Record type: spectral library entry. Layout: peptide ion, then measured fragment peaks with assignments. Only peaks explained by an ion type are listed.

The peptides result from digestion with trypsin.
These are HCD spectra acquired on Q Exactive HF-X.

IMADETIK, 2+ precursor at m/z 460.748
[104.055,82] imm(M)
[129.104,754] y1-H2O
[130.088,47] y1-NH3
[147.115,111] y1
[159.078,12] internal-AD-CO
[175.093,21] internal-MA-CO
[187.074,45] internal-AD
[203.087,19] internal-MA
[213.090,22] internal-ET-H2O
[217.140,915] a2
[231.100,26] internal-ET
[242.189,12] y2-H2O
[245.080,20] internal-DE
[245.135,146] b2
[260.201,134] y2
[316.117,47] internal-ADE
[318.117,19] internal-MAD
[328.118,34] internal-DET-H2O
[346.129,47] internal-DET
[361.249,143] y3
[417.166,159] internal-ADET
[447.159,12] internal-MADE
[472.282,45] y4-H2O
[490.294,172] y4
[605.323,108] y5
[643.286,43] b6-H2O
[658.347,51] y6-H2O
[661.298,14] b6
[676.360,999] y6
[789.395,18] y7-H2O
[807.402,602] y7
Confidence: very high

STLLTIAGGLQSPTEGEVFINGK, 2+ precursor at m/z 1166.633
[120.082,295] imm(F)
[129.104,379] y1-H2O
[147.115,265] y1
[204.137,325] y2
[242.153,241] internal-IAG
[284.164,563] b3-H2O
[301.154,203] y3-NH3
[302.176,369] b3
[318.182,869] y3
[376.190,181] internal-EVF
[397.250,589] b4-H2O
[431.270,359] y4
[498.299,819] b5-H2O
[516.318,277] b5
[578.340,597] y5
[611.391,474] b6-H2O
[677.413,216] y6
[682.431,220] b7-H2O
[788.429,479] y7-H2O
[796.473,310] b9-H2O
[845.459,999] y8-H2O
[863.474,328] y8
[1173.580,268] y11-NH3
[1190.620,757] y11
[1277.651,674] y12
[1405.707,186] y13
[1406.713,188] y13 isotope
[1575.807,187] y15
[1632.844,480] y16
[1703.891,371] y17
Confidence: high

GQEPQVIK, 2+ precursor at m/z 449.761
[101.073,104] imm(Q)
[102.057,54] imm(E)
[129.104,849] y1-H2O
[130.088,261] y1-NH3
[147.115,482] y1
[158.095,79] a2
[169.063,614] b2-NH3
[186.090,904] b2
[260.200,182] y2
[292.697,127] y5 2+
[298.107,165] b3-NH3
[315.134,95] b3
[325.192,305] internal-PQV
[359.270,176] y3
[412.243,77] y7-H2O 2+
[438.278,128] internal-PQVI
[441.245,56] parent-NH3 2+
[454.236,60] internal-EPQV
[487.330,58] y4
[584.385,999] y5
[695.419,326] y6-H2O
[713.429,403] y6
[824.461,63] y7-NH3
Confidence: very high

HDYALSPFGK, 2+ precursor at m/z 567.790
[110.073,999] imm(H)
[120.083,66] imm(F)
[129.104,365] y1-H2O
[130.088,180] y1-NH3
[136.077,62] imm(Y)
[147.115,310] y1
[183.115,60] internal-LS-H2O
[186.126,86] y2-H2O
[201.126,230] internal-LS
[204.137,336] y2
[253.097,547] b2
[302.154,48] internal-PFG
[335.158,35] b6-H2O 2+
[350.138,45] internal-DYA
[351.209,91] y3
[398.148,81] b3-H2O
[416.162,97] b3
[430.253,42] y4-H2O
[448.262,435] y4
[487.199,131] b4
[517.287,38] y5-H2O
[535.296,165] y5
[558.782,66] parent-H2O 2+
[600.283,89] b5
[648.382,51] y6
[669.306,182] b6-H2O
[687.318,172] b6
[719.420,89] y7
[882.483,179] y8
[997.510,183] y9
Confidence: very high

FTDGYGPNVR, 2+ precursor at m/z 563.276
[120.083,999] imm(F)
[136.078,548] imm(Y)
[158.095,71] y1-NH3
[175.122,318] y1
[221.132,542] a2
[231.116,87] b2-H2O
[249.126,215] b2
[346.142,58] b3-H2O
[485.290,215] y4
[542.312,623] y5
[705.377,179] y6
[762.398,426] y7
[877.428,867] y8
[978.478,186] y9
Confidence: very high

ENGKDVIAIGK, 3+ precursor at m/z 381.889
[102.057,154] a1
[129.104,999] y1-H2O
[130.088,548] y1-NH3
[147.115,790] y1
[186.126,155] y2-H2O
[187.111,84] y2-NH3
[204.137,639] y2
[226.085,54] b2-H2O
[301.116,88] b3
[317.222,225] y3
[388.260,526] y4
[412.189,104] b4-NH3
[501.349,87] y5
[526.232,273] b5-H2O
[625.302,313] b6-H2O
[643.311,65] b6
Confidence: very high